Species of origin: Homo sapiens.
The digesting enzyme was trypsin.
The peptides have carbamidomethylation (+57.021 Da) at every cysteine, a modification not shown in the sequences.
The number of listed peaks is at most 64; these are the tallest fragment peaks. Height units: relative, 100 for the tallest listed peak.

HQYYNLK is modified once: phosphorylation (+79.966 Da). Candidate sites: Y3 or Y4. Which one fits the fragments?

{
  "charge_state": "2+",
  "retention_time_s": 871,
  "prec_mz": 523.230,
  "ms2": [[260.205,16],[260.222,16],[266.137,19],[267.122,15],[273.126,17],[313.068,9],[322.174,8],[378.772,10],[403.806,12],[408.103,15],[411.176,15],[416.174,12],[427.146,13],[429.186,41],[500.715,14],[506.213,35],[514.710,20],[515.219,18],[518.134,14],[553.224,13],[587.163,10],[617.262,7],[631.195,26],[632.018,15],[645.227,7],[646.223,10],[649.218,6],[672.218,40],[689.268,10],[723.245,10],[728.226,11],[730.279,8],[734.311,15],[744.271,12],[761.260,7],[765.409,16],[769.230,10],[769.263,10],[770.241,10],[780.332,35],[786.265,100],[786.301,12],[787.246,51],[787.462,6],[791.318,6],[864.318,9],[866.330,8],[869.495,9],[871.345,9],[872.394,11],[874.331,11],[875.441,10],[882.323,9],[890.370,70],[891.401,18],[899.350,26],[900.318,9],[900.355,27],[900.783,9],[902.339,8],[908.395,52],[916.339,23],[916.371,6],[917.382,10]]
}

The site is Y4, and the peptide is written HQYY[Phospho]NLK. A modification at Y4 accounts for b3 at 429.186 and y4 at 617.262, whereas one at Y3 does not.

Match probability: 98%
Fragment ions: b3-H2O (411.176), b3 (429.186), precursor-NH3++ (514.710), y4 (617.262), b4 (672.218), b5-NH3 (769.230), y5 (780.332), b5 (786.265), a6 (871.345), b6-NH3 (882.323), b6 (899.350), b6 isotope (900.355), y6 (908.395)